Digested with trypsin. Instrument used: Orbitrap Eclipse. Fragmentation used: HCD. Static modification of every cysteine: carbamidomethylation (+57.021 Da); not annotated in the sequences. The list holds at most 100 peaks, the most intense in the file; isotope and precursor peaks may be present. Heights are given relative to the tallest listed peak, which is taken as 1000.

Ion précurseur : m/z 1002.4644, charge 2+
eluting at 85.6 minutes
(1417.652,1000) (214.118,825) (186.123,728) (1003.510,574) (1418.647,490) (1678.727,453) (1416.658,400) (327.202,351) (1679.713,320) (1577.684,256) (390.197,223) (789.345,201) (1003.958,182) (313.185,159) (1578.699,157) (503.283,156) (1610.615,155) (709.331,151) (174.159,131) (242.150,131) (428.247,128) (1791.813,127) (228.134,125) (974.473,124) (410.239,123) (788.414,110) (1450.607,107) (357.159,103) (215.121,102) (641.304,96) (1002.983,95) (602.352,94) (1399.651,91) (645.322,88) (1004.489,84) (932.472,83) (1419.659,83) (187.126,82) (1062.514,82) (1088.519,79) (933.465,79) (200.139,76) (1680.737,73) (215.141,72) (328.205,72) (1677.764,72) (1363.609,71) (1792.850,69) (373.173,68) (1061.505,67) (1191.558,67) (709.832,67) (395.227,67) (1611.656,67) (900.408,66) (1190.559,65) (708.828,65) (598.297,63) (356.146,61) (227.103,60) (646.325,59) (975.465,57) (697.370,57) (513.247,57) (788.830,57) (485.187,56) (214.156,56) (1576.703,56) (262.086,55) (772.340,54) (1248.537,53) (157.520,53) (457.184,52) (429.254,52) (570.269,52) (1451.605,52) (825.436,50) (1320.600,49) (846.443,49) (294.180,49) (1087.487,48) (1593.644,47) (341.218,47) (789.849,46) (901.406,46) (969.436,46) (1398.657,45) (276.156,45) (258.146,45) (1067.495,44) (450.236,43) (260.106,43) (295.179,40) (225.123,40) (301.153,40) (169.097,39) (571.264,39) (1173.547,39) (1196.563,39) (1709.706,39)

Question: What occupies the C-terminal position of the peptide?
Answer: The residue is lysine (K).

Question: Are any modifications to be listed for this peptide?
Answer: The answer is no.

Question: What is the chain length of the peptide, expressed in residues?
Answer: 17 amino acid residues.

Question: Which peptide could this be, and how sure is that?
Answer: NVITCPEEESSLSYTFK
Reliability: 99%

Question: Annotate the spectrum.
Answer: 294.180 is y2 | 395.227 is y3 | 645.322 is y5 | 932.472 is y8 | 1061.505 is y9 | 1190.559 is y10 | 1416.658 is y12 | 708.828 is y12++ | 1576.703 is y13 | 788.830 is y13++ | 214.118 is b2 | 327.202 is b3 | 428.247 is b4 | 1173.547 is y10-NH3 | 1398.657 is y12-H2O | 1399.651 is y12-NH3 | 410.239 is b4-H2O | 570.269 is b5-H2O | 571.264 is b5-NH3 | 186.123 is a2 | 356.146 is int. PEE | 485.187 is int. PEEE | 187.126 is a2 isotope | 215.121 is b2 isotope | 328.205 is b3 isotope | 429.254 is b4 isotope | 646.325 is y5 isotope | 1062.514 is y9 isotope | 1191.558 is y10 isotope

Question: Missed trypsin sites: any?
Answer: Missed sites: 0.